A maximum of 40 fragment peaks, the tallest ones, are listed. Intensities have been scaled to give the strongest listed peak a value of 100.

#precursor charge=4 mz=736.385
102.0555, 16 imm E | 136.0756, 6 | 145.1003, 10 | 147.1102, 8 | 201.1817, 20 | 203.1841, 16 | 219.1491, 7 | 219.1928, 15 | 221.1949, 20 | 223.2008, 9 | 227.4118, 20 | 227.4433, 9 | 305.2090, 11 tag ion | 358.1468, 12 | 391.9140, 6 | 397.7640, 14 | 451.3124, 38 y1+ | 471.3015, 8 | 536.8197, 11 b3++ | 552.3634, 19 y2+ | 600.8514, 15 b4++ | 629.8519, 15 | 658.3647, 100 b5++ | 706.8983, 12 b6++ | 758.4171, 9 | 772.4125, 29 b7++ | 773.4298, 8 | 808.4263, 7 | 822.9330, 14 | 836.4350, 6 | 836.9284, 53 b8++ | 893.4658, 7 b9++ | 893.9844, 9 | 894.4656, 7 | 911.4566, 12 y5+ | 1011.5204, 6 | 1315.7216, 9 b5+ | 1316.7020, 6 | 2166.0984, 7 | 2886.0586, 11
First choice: [+304.2054]-K[+304.2054]FM[+57.0215]QDPMEIFVDDETK[+304.2054] [weak]

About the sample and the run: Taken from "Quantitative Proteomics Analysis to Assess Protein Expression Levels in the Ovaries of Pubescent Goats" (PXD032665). The sample comes from Capra hircus. Experimental condition: strain: Anhui white goat; material: ovary; itraq mix: prepubertal and pubertal ovaries. Proteins were cut into peptides with trypsin. The instrument used was Q Exactive HF.